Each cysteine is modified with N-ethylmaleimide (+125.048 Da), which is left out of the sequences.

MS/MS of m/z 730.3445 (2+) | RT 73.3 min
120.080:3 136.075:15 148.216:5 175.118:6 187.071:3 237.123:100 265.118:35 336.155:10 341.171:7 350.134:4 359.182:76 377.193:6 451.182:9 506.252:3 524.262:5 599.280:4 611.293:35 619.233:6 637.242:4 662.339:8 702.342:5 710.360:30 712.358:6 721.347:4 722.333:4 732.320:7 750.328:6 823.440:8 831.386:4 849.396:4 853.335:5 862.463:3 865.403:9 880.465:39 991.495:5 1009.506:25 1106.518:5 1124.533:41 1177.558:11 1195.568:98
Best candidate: TYADEGLVSFW(+15.99)R [90%]
Chemical formula: C67H94N16O21 | Theoretical neutral mass: 1458.6779 Da | Intensity explained: 93% | Precursor neutral mass: 1458.674 Da
Fragment annotation:
* 175.118 = y1 +R
* 377.193 = y2 +W(+15.99)
* 524.262 = y3 +F
* 611.293 = y4 +S
* 710.360 = y5 +V
* 823.440 = y6 +L
* 880.465 = y7 +G
* 1009.506 = y8 +E
* 1124.533 = y9 +D
* 1195.568 = y10 +A
* 265.118 = b2 +TY
* 336.155 = b3 +A
* 451.182 = b4 +D
* 637.242 = b6 +EG
* 750.328 = b7 +L
* 849.396 = b8 +V
* 359.182 = y2-18
* 506.252 = y3-18
* 862.463 = y7-18
* 991.495 = y8-18
* 1106.518 = y9-18
* 1177.558 = y10-18
* 619.233 = b6-18
* 732.320 = b7-18
* 831.386 = b8-18
* 237.123 = a2
* 722.333 = a7
* 721.347 = parent-18(2+)
* 187.071 = int(AD)
* 350.134 = int(YAD)
* 120.080 = immonium F
* 136.075 = immonium Y

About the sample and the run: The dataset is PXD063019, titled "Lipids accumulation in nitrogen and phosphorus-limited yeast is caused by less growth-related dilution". Species listed for the study: Yarrowia lipolytica and Rhodotorula toruloides. The peptides result from digestion with trypsin. These are HCD spectra.